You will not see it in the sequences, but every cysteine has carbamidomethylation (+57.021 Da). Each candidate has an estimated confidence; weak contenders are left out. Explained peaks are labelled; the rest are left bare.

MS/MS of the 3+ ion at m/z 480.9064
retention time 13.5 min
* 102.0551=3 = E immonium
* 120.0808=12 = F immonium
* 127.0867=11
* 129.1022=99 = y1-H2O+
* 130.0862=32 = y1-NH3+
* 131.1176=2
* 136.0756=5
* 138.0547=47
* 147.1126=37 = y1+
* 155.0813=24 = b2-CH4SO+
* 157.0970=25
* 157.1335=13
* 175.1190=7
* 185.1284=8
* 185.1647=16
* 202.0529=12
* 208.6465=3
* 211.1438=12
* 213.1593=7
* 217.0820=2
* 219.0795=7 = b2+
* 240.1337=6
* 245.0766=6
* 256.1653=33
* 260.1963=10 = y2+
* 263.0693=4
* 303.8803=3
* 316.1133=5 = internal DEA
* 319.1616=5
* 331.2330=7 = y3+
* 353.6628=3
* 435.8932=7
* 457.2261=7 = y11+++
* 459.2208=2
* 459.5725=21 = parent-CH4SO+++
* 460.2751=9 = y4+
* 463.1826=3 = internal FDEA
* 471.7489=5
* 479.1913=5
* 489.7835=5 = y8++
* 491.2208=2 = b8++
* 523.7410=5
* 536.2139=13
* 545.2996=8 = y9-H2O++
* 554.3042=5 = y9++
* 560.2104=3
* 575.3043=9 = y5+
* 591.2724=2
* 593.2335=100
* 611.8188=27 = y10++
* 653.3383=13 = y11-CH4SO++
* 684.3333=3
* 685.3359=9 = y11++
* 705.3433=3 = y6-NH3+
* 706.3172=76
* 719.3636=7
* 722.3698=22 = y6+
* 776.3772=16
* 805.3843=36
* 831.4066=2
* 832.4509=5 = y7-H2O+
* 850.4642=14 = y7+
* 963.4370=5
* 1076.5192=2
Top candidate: AM[Oxidation]DEKKFDEALK
Estimated probability: 99%
PTMs: oxidation on M2
Error: +0.5 ppm
Intensity explained: 43%
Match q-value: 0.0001
From protein: ATP-dependent 6-phosphofructokinase, muscle type (PFKM, P08237)
Position in protein: 361-372
Residues whose order the peaks leave open: none

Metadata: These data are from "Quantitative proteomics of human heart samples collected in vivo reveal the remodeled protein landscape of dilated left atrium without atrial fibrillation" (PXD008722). Sample organism: Homo sapiens. The sample: material: right atrium biopsy; clinical group: mitral valve regurgitation; fraction: 8. The peptides come from proteins digested with trypsin. The measurements used Q Exactive as the mass spectrometer and HCD for fragmentation.